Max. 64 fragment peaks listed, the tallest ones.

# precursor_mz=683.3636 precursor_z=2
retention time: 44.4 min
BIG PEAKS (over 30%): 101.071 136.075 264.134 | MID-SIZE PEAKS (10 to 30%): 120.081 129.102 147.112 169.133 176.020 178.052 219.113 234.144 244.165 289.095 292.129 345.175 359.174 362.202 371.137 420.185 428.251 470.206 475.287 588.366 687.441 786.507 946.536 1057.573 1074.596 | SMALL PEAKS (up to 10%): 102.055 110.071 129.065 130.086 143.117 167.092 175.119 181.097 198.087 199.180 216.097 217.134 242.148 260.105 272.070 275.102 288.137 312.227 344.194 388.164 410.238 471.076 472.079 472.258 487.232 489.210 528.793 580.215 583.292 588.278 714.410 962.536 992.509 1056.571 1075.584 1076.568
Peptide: [Carbamidomethyl]-AYQC[Carbamidomethyl]VVLLQSK
Confidence: 0.75
Peak assignments:
101.07	a1
129.07	b1
129.10	y1-H2O
130.09	y1-NH3
136.08	Y immonium
147.11	y1
198.09	int QS-H2O
216.10	int QS
234.14	y2
242.15	int LQ
260.11	int C[Carbamidomethyl]V
264.13	a2
289.10	int QC[Carbamidomethyl]
292.13	b2
312.23	int VVL
344.19	y3-H2O
345.18	y3-NH3
359.17	int C[Carbamidomethyl]VV
362.20	y3
388.16	int QC[Carbamidomethyl]V
420.19	b3
472.26	int C[Carbamidomethyl]VVL
475.29	y4
487.23	int QC[Carbamidomethyl]VV
528.79	y9-H2O^2+
580.22	b4
588.37	y5
687.44	y6
786.51	y7
946.54	y8
1057.57	y9-NH3
1074.60	y9

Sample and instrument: Derived from Mus musculus. Conditions of this sample: material: intestinal crypt protein extract; treatment: circDmbt1 RNA probe pull-down; extract: biotin RNA probe pull-down eluate. The protease used was trypsin. MS2 spectra: HCD, acquired on Q Exactive.